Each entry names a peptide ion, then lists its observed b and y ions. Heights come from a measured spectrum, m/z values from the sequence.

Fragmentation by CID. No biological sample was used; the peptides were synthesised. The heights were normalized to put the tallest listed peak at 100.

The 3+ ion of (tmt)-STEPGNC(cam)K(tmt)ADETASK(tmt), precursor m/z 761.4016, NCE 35
317.202 ... 6.0 b1+
318.200 ... 1.0 y4++
376.276 ... 7.0 y1+
418.250 ... 8.0 b2+
463.308 ... 12.0 y2+
475.753 ... 2.0 y7++
534.345 ... 10.0 y3+
547.292 ... 45.0 b3+
635.393 ... 20.0 y4+
644.345 ... 3.0 b4+
654.382 ... 7.0 y8++
666.853 ... 17.0 b8++
701.367 ... 5.0 b5+
702.371 ... 18.0 b9++
734.398 ... 13.0 y9++
764.435 ... 9.0 y5+
791.419 ... 4.0 y10++
815.410 ... 7.0 b6+
819.930 ... 3.0 y11++
824.406 ... 20.0 b11++
868.456 ... 100.0 y12++
874.930 ... 5.0 b12++
879.462 ... 12.0 y6+
910.448 ... 10.0 b13++
932.977 ... 7.0 y13++
950.499 ... 10.0 y7+
953.964 ... 2.0 b14++
975.440 ... 4.0 b7+
983.501 ... 13.0 y14++
1518.762 ... 2.0 b10+
1581.831 ... 3.0 y10+

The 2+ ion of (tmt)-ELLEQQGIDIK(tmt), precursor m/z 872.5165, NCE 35
359.213 ... 21.0 b1+
376.276 ... 28.0 y1+
472.297 ... 28.0 b2+
489.360 ... 100.0 y2+
585.381 ... 30.0 b3+
604.387 ... 24.0 y3+
714.424 ... 44.0 b4+
717.471 ... 6.0 y4+
774.492 ... 38.0 y5+
842.482 ... 25.0 b5+
902.551 ... 8.0 y6+
970.541 ... 26.0 b6+
1027.562 ... 14.0 b7+
1030.609 ... 15.0 y7+
1140.646 ... 19.0 b8+
1159.652 ... 24.0 y8+
1255.673 ... 91.0 b9+
1272.736 ... 15.0 y9+
1368.757 ... 18.0 b10+
1385.820 ... 14.0 y10+

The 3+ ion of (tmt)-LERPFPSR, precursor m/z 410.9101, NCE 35
131.579 ... 2.0 y2++
175.119 ... 10.0 y1+
180.106 ... 1.0 y3++
262.151 ... 2.0 y2+
302.166 ... 6.0 y5++
314.703 ... 100.0 b3++
343.254 ... 12.0 b1+
359.204 ... 51.0 y3+
363.229 ... 2.0 b4++
380.217 ... 20.0 y6++
436.763 ... 24.0 b5++
444.738 ... 6.0 y7++
472.297 ... 26.0 b2+
485.290 ... 4.0 b6++
506.272 ... 8.0 y4+
528.806 ... 43.0 b7++
603.325 ... 61.0 y5+
628.398 ... 2.0 b3+

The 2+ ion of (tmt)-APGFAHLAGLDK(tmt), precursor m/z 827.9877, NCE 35
301.207 ... 15.0 b1+
376.276 ... 44.0 y1+
455.282 ... 3.0 b3+
491.303 ... 13.0 y2+
526.298 ... 1.0 b9++
527.316 ... 2.0 y8++
600.851 ... 1.0 y9++
602.350 ... 13.0 b4+
604.387 ... 5.0 y3+
661.408 ... 26.0 y4+
673.387 ... 15.0 b5+
677.888 ... 100.0 y11++
732.445 ... 35.0 y5+
810.446 ... 19.0 b6+
845.529 ... 17.0 y6+
923.530 ... 16.0 b7+
982.588 ... 17.0 y7+
994.567 ... 12.0 b8+
1051.589 ... 3.0 b9+
1053.625 ... 11.0 y8+
1164.673 ... 7.0 b10+
1200.694 ... 4.0 y9+
1257.715 ... 2.0 y10+
1279.700 ... 46.0 b11+
1354.768 ... 41.0 y11+

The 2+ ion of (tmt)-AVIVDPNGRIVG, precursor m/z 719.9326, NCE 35
301.207 ... 11.0 b1+
400.276 ... 19.0 b2+
501.314 ... 2.0 y5+
513.360 ... 20.0 b3+
576.340 ... 6.0 b9++
612.428 ... 13.0 b4+
632.882 ... 3.0 b10++
682.417 ... 7.0 b11++
712.410 ... 100.0 y7+
727.455 ... 93.0 b5+
827.437 ... 3.0 y8+
926.505 ... 4.0 y9+
1039.589 ... 6.0 y10+
1138.658 ... 5.0 y11+

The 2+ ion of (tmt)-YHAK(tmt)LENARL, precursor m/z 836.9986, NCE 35
288.203 ... 2.0 y2+
359.240 ... 4.0 y3+
393.234 ... 21.0 b1+
473.283 ... 37.0 y4+
530.292 ... 25.0 b2+
536.837 ... 8.0 y7++
572.356 ... 5.0 y8++
601.330 ... 27.0 b3+
602.326 ... 19.0 y5+
640.885 ... 41.0 y9++
657.882 ... 12.0 b7++
693.401 ... 18.0 b8++
715.410 ... 16.0 y6+
771.451 ... 100.0 b9++
958.587 ... 17.0 b4+
1071.672 ... 15.0 b5+
1072.668 ... 28.0 y7+
1143.705 ... 33.0 y8+
1200.714 ... 37.0 b6+
1280.764 ... 37.0 y9+
1314.757 ... 6.0 b7+
1385.794 ... 7.0 b8+